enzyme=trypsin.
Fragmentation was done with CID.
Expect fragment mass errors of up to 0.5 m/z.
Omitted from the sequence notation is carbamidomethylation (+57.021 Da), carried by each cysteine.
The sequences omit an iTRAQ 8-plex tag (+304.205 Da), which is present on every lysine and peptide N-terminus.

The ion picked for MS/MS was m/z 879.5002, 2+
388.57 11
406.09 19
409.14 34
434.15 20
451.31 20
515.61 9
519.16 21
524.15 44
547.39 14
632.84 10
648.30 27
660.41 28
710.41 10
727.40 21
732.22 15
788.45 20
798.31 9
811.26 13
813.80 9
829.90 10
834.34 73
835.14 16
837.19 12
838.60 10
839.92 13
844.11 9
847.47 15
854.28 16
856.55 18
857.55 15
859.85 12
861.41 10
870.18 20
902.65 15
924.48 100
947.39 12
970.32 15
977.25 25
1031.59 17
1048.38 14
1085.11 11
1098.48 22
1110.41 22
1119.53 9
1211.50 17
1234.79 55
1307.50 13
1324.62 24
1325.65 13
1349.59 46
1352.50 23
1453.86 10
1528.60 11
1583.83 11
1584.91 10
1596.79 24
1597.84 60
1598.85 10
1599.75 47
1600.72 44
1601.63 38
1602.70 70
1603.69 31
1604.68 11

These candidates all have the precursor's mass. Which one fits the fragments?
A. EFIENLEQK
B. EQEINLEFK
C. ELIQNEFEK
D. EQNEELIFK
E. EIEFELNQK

Pick C, ELIQNEFEK.

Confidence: confident, 99%
Labelled peaks: 451.31: y1; 727.40: y3; 856.55: y4; 970.32: y5; 1098.48: y6; 1211.50: y7; 1324.62: y8; 434.15: b1; 547.39: b2; 660.41: b3; 788.45: b4; 1031.59: b6; 1307.50: b8; 710.41: y3-NH3; 1325.65: y8 isotope